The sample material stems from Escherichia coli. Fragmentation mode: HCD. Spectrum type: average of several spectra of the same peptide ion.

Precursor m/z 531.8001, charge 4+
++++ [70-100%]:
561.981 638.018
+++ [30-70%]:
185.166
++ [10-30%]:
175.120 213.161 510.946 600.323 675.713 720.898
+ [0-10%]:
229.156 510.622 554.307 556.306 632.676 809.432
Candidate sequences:
* VILDSRPVHAARPHSEAIR - probable
PTMs: none; Organism: Escherichia coli
Peak identities:
* 175.120 = y1
* 185.166 = a2
* 213.161 = b2
* 554.307 = y10++
* 561.981 = y15+++
* 600.323 = y16+++
* 638.018 = y17+++
* 675.713 = y18+++
* 720.898 = y13++
* 809.432 = y7